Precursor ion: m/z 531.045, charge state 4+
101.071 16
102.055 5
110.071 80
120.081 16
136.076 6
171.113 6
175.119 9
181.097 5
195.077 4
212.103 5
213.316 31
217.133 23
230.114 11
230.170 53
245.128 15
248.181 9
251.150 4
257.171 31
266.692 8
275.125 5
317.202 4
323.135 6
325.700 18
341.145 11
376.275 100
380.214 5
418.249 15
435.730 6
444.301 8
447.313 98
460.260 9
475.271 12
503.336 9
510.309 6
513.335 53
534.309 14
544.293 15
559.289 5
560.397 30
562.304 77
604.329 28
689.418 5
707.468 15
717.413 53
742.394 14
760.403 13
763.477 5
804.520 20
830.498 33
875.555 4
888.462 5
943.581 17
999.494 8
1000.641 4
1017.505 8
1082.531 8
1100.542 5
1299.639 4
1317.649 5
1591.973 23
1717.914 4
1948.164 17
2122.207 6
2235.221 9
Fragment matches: 101.071 [Q immonium]; 102.055 [E immonium]; 120.081 [F immonium]; 212.103 [TQ-H2O internal]; 217.133 [PF-CO internal]; 230.114 [TQ internal]; 230.170 [tag ion]; 245.128 [PF internal]; 317.202 [b1]; 376.275 [y1]; 418.249 [b2]; 447.313 [y2]; 475.271 [b3]; 534.309 [a4]; 544.293 [b4-H2O]; 560.397 [y3]; 562.304 [b4]; 707.468 [y4]; 742.394 [b6-H2O]; 760.403 [b6]; 804.520 [y5]; 875.555 [y6]; 888.462 [b7]; 999.494 [b8-H2O]; 1017.505 [b8]; 1100.542 [b9-H2O]; 1299.639 [b11-H2O]; 1317.649 [b11]
Top candidate: [TMT6plex]-STGSPTQETQAPFIAK[TMT6plex]
Match confidence: 99%
Modified residues: a TMT 6/10/11-plex tag on the N-terminus and a TMT 6/10/11-plex tag on K16
Calculated monoisotopic mass: 2120.1519 Da
Bonds covered: 13 of 15
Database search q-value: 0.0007
Protein: Isoform 2 of Zinc finger protein 185 (ZNF185, O15231-2)
Residues: 63-78
Organism: Homo sapiens

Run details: Sample organism: Homo sapiens. Conditions of this sample: material: esophageal biopsy; multiplexed: Barrett's esophagus, paired adjacent normal and non-Barrett's control biopsies. The peptides come from proteins digested with trypsin. Measurements were performed with Q Exactive HF-X as the instrument. The software merged each recognised isotope cluster into one peak at charge 1.